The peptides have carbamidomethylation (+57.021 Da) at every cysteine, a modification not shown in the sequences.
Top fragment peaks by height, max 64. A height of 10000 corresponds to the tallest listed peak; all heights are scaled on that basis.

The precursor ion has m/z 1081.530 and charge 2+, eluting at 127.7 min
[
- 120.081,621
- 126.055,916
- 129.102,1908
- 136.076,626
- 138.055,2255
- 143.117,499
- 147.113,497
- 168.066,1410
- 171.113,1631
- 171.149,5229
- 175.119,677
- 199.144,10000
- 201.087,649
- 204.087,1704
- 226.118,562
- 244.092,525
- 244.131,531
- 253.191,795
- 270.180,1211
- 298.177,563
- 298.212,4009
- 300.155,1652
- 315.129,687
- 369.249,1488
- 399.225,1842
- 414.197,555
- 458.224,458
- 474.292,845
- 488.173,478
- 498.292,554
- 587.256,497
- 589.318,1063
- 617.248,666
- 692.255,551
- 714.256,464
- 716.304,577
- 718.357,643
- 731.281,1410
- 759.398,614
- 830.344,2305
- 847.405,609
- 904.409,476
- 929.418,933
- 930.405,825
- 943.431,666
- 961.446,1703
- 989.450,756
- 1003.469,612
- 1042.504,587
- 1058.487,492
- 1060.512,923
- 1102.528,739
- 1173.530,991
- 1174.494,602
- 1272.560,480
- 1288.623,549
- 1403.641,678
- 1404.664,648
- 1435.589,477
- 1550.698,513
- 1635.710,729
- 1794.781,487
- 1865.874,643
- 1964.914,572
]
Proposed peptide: VVVAENFDDIVNEEDKDVL, probability 99%
Modified residues: none | Molecular formula: C94H148N22O36 | Intensity explained: 61% | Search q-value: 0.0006 | From protein: Protein disulfide-isomerase A3 (Pdia3, P27773) | Taxon: Mus musculus | Observed mass: 2161.045 Da | Stretches of unproven order: K16-L19
Assigned peaks: 474.29 y4, 589.32 y5, 718.36 y6, 847.41 y7, 961.45 y8, 1060.51 y9, 1288.62 y11, 1403.64 y12, 1550.70 y13, 199.14 b2, 298.21 b3, 369.25 b4, 498.29 b5, 759.40 b7, 989.45 b9, 1102.53 b10, 943.43 y8-H2O, 1042.50 y9-H2O, 171.15 a2, 143.12 int VA-CO, 171.11 int VA, 201.09 int AE, 244.09 int EN, 244.13 int DK, 270.18 int VVA, 300.16 int VAE, 315.13 int AEN, 399.23 int VVAE, 414.20 int VAEN, 458.22 int DKDV, 120.08 F immonium

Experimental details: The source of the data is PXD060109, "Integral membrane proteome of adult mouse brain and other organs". Biological source: Mus musculus. Sample details: genotype: wild type; material: spleen; extract: integral membrane fraction (carbonate-extracted); time: adult. Digested with trypsin.